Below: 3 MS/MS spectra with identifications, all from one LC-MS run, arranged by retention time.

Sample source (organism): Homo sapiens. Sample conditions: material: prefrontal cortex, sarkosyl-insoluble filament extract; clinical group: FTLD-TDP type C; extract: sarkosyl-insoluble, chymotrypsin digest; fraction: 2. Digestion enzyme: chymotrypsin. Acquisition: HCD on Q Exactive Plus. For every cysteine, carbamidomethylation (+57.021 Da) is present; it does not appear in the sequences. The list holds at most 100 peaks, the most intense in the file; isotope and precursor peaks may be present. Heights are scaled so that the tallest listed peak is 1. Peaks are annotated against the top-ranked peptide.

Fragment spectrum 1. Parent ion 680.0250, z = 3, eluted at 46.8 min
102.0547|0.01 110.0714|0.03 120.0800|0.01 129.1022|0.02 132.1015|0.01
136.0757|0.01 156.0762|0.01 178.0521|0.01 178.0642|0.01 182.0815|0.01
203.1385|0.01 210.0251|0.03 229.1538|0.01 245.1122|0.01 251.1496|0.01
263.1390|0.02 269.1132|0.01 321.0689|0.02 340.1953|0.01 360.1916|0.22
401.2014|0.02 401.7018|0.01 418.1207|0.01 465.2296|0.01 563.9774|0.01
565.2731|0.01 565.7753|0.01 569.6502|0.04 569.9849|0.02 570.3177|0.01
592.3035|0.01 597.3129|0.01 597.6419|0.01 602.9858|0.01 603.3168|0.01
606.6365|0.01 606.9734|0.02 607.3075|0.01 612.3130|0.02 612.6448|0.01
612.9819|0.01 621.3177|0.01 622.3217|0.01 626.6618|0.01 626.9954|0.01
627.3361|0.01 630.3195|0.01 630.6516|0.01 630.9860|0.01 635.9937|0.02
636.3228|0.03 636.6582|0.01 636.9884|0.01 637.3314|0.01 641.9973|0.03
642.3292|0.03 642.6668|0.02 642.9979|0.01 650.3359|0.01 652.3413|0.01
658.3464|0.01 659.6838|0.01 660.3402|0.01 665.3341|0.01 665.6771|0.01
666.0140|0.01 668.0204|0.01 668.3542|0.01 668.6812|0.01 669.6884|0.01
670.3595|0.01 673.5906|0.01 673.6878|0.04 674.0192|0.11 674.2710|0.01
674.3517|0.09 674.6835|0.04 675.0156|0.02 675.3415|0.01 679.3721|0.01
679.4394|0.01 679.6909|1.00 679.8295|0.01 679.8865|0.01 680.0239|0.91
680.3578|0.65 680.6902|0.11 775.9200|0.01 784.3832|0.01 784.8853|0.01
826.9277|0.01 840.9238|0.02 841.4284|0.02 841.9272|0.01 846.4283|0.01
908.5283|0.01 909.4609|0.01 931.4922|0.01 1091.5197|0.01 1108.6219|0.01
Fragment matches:
132.1015 → y1
203.1385 → y2
340.1953 → y3
908.5283 → y8
1108.6219 → y10
775.9200 → y14^2
401.2014 → b8^2
465.2296 → b9^2
565.2731 → b11^2
650.3359 → b13^2
931.4922 → y17-NH3^2
784.3832 → b8-NH3
840.9238 → b16-NH3^2
909.4609 → b17-NH3^2
673.6878 → prec-H2O^3
674.0192 → prec-NH3^3
679.6909 → prec^3
102.0547 → Imm-E
110.0714 → Imm-H
401.7018 → b8^2 M+1
565.7753 → b11^2 M+1
674.3517 → prec-NH3^3 M+1
674.6835 → prec-NH3^3 M+2
675.0156 → prec-NH3^3 M+3
680.0239 → prec^3 M+1
680.3578 → prec^3 M+2
680.6902 → prec^3 M+3
841.4284 → b16-NH3^2 M+1
841.9272 → b16-NH3^2 M+2
Ranked matches: {"ASGDRSARQAELGREIHAL via the M+1 peak": 0.98}

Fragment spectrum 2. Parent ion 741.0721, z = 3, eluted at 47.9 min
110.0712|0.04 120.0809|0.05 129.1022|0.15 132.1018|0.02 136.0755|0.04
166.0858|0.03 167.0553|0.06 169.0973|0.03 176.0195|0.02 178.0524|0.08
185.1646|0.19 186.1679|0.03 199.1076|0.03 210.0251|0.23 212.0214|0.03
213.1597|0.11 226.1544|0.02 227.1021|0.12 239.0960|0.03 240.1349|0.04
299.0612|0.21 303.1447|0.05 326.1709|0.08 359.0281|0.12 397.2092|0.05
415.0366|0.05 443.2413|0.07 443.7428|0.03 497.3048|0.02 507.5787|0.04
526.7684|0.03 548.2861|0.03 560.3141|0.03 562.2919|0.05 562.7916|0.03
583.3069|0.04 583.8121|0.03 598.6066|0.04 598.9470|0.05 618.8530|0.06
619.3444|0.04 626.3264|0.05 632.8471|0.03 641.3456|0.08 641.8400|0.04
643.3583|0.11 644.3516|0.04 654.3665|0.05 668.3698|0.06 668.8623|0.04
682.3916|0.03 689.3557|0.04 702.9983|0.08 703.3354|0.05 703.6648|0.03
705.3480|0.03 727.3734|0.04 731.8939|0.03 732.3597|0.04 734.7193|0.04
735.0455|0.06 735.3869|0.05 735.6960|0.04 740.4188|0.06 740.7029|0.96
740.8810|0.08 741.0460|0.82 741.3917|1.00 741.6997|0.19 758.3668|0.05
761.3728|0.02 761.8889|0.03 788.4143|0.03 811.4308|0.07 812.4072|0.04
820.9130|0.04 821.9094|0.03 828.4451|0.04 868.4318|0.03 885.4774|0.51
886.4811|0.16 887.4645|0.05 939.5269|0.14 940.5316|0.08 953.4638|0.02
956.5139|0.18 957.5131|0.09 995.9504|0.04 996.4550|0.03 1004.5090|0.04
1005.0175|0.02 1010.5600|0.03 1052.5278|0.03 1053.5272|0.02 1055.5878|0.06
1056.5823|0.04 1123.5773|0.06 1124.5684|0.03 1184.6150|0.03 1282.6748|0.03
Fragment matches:
132.1018 → y1
560.3141 → y5
689.3557 → y6
788.4143 → y7
885.4774 → y8
443.2413 → y8^2
956.5139 → y9
1055.5878 → y10
1184.6150 → y11
641.3456 → y12^2
1004.5090 → y18^2
213.1597 → b2
682.3916 → b6
811.4308 → b7
939.5269 → b8
583.3069 → b10^2
632.8471 → b11^2
668.3698 → b12^2
397.2092 → b7-H2O^2
185.1646 → a2
734.7193 → prec-H2O^3
326.1709 → int. PEV
727.3734 → int. PRSEEK
186.1679 → a2 M+1
443.7428 → y8^2 M+1
583.8121 → b10^2 M+1
886.4811 → y8 M+1
940.5316 → b8 M+1
957.5131 → y9 M+1
1005.0175 → y18^2 M+1
1056.5823 → y10 M+1
Ranked matches: {"VLPRSEEKPEVAPVENRSAL via the M+1 peak": 0.99}

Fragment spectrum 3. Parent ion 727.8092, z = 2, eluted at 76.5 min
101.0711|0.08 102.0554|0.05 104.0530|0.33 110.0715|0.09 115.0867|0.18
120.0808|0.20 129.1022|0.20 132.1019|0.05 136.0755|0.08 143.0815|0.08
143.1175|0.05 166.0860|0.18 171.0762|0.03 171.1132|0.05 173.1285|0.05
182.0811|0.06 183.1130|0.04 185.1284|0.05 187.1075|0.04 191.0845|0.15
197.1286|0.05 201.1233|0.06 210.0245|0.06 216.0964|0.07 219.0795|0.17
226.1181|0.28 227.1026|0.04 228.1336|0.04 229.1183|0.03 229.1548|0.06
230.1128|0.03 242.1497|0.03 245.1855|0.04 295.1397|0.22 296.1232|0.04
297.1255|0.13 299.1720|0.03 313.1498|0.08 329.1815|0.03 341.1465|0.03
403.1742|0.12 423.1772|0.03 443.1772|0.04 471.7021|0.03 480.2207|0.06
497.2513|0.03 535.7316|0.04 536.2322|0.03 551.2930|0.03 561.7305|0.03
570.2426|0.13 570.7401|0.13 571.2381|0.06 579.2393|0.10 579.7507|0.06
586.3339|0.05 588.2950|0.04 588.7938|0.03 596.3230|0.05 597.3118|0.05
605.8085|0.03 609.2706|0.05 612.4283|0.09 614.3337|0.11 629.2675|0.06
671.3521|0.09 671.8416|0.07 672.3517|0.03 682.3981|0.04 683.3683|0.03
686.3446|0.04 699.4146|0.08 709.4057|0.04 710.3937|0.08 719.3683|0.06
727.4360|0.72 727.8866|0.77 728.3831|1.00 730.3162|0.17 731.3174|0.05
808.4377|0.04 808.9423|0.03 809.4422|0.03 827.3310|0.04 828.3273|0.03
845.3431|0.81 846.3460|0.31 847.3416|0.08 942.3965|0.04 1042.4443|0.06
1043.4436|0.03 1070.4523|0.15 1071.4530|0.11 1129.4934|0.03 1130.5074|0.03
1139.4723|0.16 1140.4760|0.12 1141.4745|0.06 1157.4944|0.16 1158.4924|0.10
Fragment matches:
166.0860 → y1
297.1255 → y2
609.2706 → y5
403.1742 → b3
629.2675 → b5
730.3162 → b6
845.3431 → b7
423.1772 → b7^2
942.3965 → b8
471.7021 → b8^2
1070.4523 → b9
535.7316 → b9^2
1157.4944 → b10
827.3310 → b7-H2O
1139.4723 → b10-H2O
570.2426 → b10-H2O^2
219.0795 → a2
1129.4934 → a10
216.0964 → int. QS
226.1181 → int. PQ
227.1026 → int. PE
295.1397 → int. PQS-H2O
313.1498 → int. PQS
341.1465 → int. DPQ
443.1772 → int. PETD
101.0711 → Imm-Q
102.0554 → Imm-E
104.0530 → Imm-M
120.0808 → Imm-F
536.2322 → b9^2 M+1
570.7401 → b10-H2O^2 M+1
571.2381 → b10-H2O^2 M+2
731.3174 → b6 M+1
828.3273 → b7-H2O M+1
846.3460 → b7 M+1
1071.4530 → b9 M+1
1140.4760 → b10-H2O M+1
1141.4745 → b10-H2O M+2
1158.4924 → b10 M+1
Ranked matches: {"DMRPETDPQSMF via the M+1 peak": 0.99}